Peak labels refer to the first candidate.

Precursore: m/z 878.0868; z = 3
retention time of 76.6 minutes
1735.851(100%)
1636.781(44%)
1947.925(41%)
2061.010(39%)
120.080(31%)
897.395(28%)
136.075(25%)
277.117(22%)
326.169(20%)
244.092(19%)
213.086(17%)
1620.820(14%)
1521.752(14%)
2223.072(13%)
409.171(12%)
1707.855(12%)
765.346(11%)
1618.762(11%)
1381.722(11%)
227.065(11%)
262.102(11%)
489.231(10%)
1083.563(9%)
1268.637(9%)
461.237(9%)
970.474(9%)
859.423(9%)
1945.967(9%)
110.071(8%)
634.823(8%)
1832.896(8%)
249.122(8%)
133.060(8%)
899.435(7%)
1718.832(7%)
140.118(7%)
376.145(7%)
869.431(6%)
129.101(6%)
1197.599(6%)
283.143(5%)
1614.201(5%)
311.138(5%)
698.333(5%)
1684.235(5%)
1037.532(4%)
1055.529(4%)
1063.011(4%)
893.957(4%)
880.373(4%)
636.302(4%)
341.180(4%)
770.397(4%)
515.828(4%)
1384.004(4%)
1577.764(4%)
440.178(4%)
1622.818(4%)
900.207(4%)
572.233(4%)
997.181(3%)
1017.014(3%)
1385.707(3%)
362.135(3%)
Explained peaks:
ion	m/z
y1 +N	133.060
y2 +E	262.102
y3 +F	409.171
y4 +Y	572.233
y7 +PDL	897.395
b2 +DP	213.086
b3 +K	341.180
b6 +ELD	698.333
b14	1636.781
b15 +V	1735.851
b16 +P	1832.896
b17 +D	1947.925
b18 +L	2061.010
y2-H2O	244.092
y7-NH3	880.373
b9-NH3	1055.529
b14-H2O	1618.762
b15-NH3	1718.832
b15-H2O^2	859.423
a15	1707.855
int(FE-CO)	249.122
int(FE)	277.117
int(YF-CO)	283.143
int(YF)	311.138
int(PDL)	326.169
int(YFE)	440.178
int(PDLY)	489.231
int(PDLYF)	636.302
int(PDLYFE)	765.346
immonium F	120.080
immonium Y	136.075
Top candidate: DPKELDKVFNDYTAVPDLYFEN
Confidence: 0.99
Competing matches: none
Elemental formula: C121H174N26O40 | Error: +0.2 ppm | Explained intensity: 71% | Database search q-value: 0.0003 | Measured neutral mass: 2631.239 Da

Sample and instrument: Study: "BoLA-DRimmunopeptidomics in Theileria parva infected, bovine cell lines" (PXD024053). Sample source (organism): Bos taurus. Digestion: none; peptides measured without protease treatment.